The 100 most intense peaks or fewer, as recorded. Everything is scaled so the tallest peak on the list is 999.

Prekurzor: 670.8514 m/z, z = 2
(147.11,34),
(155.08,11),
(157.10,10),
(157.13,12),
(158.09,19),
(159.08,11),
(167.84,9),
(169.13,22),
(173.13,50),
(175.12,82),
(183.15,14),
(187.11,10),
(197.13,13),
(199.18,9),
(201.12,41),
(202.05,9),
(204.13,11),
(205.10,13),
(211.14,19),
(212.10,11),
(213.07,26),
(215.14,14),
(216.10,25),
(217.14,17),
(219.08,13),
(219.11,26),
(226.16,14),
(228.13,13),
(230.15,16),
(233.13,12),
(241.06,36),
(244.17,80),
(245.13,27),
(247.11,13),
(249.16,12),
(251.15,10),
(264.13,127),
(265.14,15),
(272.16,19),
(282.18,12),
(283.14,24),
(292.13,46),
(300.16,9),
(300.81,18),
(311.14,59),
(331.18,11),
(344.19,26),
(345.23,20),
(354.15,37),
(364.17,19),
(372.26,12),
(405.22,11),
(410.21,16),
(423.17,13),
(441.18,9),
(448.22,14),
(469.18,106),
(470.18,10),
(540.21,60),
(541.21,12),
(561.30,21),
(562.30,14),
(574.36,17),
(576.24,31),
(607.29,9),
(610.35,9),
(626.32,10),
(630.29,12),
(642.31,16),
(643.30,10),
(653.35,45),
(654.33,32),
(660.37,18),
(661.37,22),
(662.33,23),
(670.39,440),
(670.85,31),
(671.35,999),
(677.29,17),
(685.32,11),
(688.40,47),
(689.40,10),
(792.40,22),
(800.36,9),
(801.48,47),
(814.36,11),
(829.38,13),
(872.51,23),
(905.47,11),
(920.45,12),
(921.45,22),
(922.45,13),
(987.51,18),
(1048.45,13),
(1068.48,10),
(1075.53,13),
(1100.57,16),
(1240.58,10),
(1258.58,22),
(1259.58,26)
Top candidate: C(pyrocam)PLDALNTTKPK
Confidence in the match: moderate
Measured neutral mass: 1339.688 Da
Fragment annotation: y1 147.11, a2 213.07, y2-H2O 226.16, b2 241.06, y2 244.17, internal LDA 300.16, b3 354.15, y3 372.26, a4 441.18, b4 469.18, b4 M+1 470.18, b5 540.21, b5 M+1 541.21, y5 574.36, parent-NH3^2+ 662.33, parent^2+ 670.85, y6 688.40, y6 M+1 689.40, y7 801.48, y8 872.51

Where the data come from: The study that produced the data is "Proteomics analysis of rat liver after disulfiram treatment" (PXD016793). Sampled organism(s): Rattus norvegicus. Sample conditions: strain: Sprague-Dawley; material: liver; treatment: disulfiram; dose: 100 mg/kg body weight; medium: standard diet; time: 12 weeks. Digest: trypsin. Spectra were recorded on Q Exactive using HCD fragmentation.